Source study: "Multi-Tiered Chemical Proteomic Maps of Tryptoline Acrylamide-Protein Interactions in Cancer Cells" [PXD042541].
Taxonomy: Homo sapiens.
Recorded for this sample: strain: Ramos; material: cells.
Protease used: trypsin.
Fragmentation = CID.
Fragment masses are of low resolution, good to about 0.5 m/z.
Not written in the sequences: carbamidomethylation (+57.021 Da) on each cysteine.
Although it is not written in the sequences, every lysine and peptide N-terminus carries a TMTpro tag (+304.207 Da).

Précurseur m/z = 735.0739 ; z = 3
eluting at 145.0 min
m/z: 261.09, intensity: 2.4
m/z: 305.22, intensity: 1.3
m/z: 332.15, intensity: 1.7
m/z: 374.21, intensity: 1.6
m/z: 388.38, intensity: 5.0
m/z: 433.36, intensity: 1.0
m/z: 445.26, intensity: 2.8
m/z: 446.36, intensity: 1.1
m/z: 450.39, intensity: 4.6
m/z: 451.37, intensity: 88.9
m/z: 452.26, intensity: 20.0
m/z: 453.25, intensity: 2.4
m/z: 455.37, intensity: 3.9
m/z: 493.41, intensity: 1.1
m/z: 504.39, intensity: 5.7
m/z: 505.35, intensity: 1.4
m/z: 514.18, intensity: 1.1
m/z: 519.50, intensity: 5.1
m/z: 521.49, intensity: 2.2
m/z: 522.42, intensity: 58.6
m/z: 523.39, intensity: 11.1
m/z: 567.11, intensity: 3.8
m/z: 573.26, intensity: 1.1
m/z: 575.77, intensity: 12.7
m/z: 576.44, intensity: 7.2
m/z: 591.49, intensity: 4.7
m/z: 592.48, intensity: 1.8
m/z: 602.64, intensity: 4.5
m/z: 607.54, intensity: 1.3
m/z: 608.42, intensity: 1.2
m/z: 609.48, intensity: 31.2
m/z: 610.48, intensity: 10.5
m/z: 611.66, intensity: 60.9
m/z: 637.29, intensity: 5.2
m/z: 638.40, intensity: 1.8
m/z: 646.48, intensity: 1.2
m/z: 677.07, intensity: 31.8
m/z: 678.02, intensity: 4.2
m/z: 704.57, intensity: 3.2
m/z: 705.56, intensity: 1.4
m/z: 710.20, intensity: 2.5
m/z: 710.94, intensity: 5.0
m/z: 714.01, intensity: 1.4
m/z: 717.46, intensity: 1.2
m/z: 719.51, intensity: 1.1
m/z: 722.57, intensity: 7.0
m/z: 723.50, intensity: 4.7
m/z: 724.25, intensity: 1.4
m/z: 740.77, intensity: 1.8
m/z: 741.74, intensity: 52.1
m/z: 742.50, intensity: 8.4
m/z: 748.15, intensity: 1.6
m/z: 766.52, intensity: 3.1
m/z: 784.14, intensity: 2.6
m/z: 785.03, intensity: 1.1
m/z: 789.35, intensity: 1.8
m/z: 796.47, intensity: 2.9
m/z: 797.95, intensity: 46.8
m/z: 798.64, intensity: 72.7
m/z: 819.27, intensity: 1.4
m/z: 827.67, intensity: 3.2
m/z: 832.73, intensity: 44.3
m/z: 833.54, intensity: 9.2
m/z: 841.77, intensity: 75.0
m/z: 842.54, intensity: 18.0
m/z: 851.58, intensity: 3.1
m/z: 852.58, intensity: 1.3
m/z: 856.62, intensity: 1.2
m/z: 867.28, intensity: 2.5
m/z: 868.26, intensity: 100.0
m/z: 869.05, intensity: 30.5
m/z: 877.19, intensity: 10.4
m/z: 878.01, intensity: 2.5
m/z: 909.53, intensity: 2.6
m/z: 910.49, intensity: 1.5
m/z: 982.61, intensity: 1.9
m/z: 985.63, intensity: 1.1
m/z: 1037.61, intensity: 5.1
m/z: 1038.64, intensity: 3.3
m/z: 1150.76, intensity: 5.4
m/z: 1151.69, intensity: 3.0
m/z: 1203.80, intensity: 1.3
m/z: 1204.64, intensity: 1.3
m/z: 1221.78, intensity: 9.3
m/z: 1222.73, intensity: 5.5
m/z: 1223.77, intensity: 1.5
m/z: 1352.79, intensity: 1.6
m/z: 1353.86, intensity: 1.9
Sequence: FDNDLQLAMELSAK (confidence 0.99)
Mods: only the fixed ones
Mass error: +6.7 ppm
Share of listed intensity explained: 61%
Backbone bonds with an ion: 10 of 13
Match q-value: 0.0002
Source protein: Ankyrin repeat domain-containing protein 13A (ANKRD13A, Q8IZ07)
Residues: 550-563
Organism: Homo sapiens
Neutral mass: 2202.200 Da
Order not fixed by the main ion series: F1-D4
Annotated peaks: 451.37 [y1+], 841.77 [b12++], 611.66 [b8++], 522.42 [y2+], 741.74 [b10++], 797.95 [b11++], 832.73 [b12-H2O++], 677.07 [b9++], 609.48 [y3+], 575.77 [b7++], 523.39 [y2+ isotope], 610.48 [y3+ isotope], 877.19 [b13++], 1221.78 [b8+], 722.57 [y4+], 504.39 [y2-H2O+], 1222.73 [b8+ isotope], 1150.76 [b7+], 1037.61 [b6+], 591.49 [y3-H2O+], 1038.64 [b6+ isotope], 851.58 [y5+], 1151.69 [b7+ isotope], 796.47 [b4+], 909.53 [b5+], 592.48 [y3-H2O+ isotope], 1352.79 [b9+], 910.49 [b5+ isotope], 505.35 [y2-H2O+ isotope], 852.58 [y5+ isotope]